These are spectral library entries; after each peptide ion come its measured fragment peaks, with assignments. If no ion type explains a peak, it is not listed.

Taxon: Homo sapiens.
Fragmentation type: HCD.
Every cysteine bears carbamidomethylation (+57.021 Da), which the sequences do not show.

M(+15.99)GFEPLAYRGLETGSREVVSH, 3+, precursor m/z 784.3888
102.06 37 immonium E
110.07 241 immonium H
120.08 269 immonium F
136.08 67 immonium Y
141.07 30 b2-CH4SO
143.12 36 internal-GL-CO
156.08 348 y1
171.11 36 internal-GL
177.07 65 a2
205.06 287 b2
225.10 63 y2-H2O
243.11 150 y2
277.12 57 internal-FE
282.18 38 internal-PLA
288.13 93 b3-CH4SO
324.14 97 a3
352.13 339 b3
417.18 75 b4-CH4SO
453.18 28 a4
481.18 137 b4
486.26 54 y9^2
716.37 49 y19^3
763.05 248 precursor-CH4SO^3
778.38 91 precursor-H2O^3
795.40 46 y14^2
795.90 52 y14^2 M+1
830.93 37 y15^2
887.46 39 y16^2
887.96 59 y16^2 M+1
926.99 32 y17-H2O^2
927.49 63 y17-NH3^2
935.99 999 y17^2
971.48 39 y9
991.51 64 y18-H2O^2
992.01 96 y18-NH3^2
1000.51 259 y18^2
1005.51 47 b18^2
1055.04 55 b19^2
1074.05 122 y19^2
1089.54 34 b20-H2O^2
1090.03 52 b20-NH3^2
1098.54 145 b20^2
1102.55 108 y20^2
How sure: 99%

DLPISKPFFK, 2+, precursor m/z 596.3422
120.08 261 immonium F
129.10 242 y1-H2O
130.09 62 y1-NH3
147.11 121 y1
183.15 375 internal-LP-CO
201.12 574 a2
211.14 153 internal-LP
216.13 35 internal-SK
217.13 23 internal-PF-CO
229.12 109 b2
245.13 23 internal-PF
294.18 77 y2
298.17 21 a3
326.17 72 b3
426.27 24 internal-PISK
433.76 18 y7^2
441.25 20 y3
473.28 32 y8-H2O^2
482.29 999 y8^2
538.30 321 y4
538.83 30 y9^2
666.40 31 y5
735.41 23 y6-H2O
753.43 425 y6
866.51 149 y7
963.56 365 y8
How sure: 99%

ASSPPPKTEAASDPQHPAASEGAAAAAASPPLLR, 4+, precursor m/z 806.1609
110.07 20 immonium H
115.09 72 internal-AA-CO
143.08 195 internal-AA
157.10 18 internal-SP-CO
159.08 44 b2
169.10 37 internal-PA
175.12 113 y1
185.09 46 internal-SP
214.12 103 internal-AAA
228.10 87 b3-H2O
274.10 38 internal-ASD
285.16 35 internal-AAAA
298.20 190 y5^2
301.15 18 internal-AAAS
332.71 32 y6-H2O^2
439.27 38 y9-H2O^2
498.34 95 y4
578.37 37 y5-NH3
595.39 968 y5
620.30 91 b13^2
682.42 999 y6
686.32 18 b21^3
705.33 216 b22^3
729.01 185 b23^3
735.45 53 y7-H2O
752.69 128 b24^3
753.46 939 y7
776.37 68 b25^3
801.38 53 b16^2
824.50 719 y8
885.43 45 b18^2
895.54 359 y9
920.94 146 b19^2
955.45 40 b20-H2O^2
964.46 57 b20^2
966.57 100 y10
1028.98 63 b21^2
1048.49 54 b22-H2O^2
1057.49 612 b22^2
1084.00 44 b23-H2O^2
1093.01 577 b23^2
1119.52 37 b24-H2O^2
1128.53 300 b24^2
1164.05 111 b25^2
1164.55 177 b25^2 M+1
1199.57 41 b26^2
1239.59 180 b13
1601.75 39 b16
How sure: 99%

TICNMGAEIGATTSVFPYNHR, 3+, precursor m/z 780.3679
110.07 54 immonium H
120.08 287 immonium F
129.07 55 internal-GA
133.04 209 immonium C(cam)
136.08 83 immonium Y
175.12 231 y1
187.14 999 a2
201.09 48 internal-AE
215.14 147 b2
242.15 41 internal-IGA
258.11 62 internal-GAE
260.11 45 internal-MGA
275.08 173 internal-CN
312.18 67 y2
371.19 56 internal-GAEI
374.15 30 internal-NMGA
375.17 94 b3
389.15 47 internal-MGAE
406.12 34 internal-CNM
463.14 41 internal-CNMG
489.21 35 b4
589.28 65 y4
686.34 519 y5
833.40 291 y6
932.48 64 y7
1019.51 156 y8
1120.55 114 y9
1221.60 119 y10
1292.64 75 y11
1349.65 185 y12
How sure: 99%